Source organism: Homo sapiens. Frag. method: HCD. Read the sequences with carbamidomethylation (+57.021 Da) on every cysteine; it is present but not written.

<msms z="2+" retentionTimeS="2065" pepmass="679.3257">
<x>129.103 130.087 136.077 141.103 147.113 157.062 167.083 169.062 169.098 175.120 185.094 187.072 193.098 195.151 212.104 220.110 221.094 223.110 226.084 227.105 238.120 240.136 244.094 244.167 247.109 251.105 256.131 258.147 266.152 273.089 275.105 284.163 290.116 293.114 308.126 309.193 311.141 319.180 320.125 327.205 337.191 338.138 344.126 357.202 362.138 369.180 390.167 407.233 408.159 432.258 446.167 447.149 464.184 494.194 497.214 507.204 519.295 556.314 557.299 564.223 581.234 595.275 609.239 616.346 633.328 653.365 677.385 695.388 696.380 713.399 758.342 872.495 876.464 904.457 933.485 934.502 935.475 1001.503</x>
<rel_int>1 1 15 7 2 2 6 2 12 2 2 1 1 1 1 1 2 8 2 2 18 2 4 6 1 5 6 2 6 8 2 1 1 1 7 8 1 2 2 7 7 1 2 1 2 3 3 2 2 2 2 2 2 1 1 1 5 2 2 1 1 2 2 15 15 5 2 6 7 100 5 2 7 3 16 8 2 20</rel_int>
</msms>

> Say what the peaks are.
y1 175.12 | y4 432.26 | y5 519.30 | y6 616.35 | y7 713.40 | y7(2+) 357.20 | y8 876.46 | y9 933.49 | y7-18 695.39 | b2-18 157.06 | b3-18 244.09 | b5-18 464.18 | PS-18 internal 167.08 | PS internal 185.09 | YG-28 internal 193.10 | YG internal 221.09 | SY-28 internal 223.11 | SLG-18 internal 240.14 | SY internal 251.11 | SLG internal 258.15 | SYG-18 internal 290.12 | SYG internal 308.13 | SSY-18 internal 320.13 | SSY internal 338.14 | PPSS internal 369.18 | imm Y 136.08

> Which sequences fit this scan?
SSSYGYPPSSLGR 0.99

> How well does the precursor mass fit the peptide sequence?
The calculated m/z comes out at 679.3228, for an error of +4.3 ppm.

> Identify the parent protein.
YTH domain-containing family protein 3 (YTHDF3, Q7Z739), residues 152 to 164.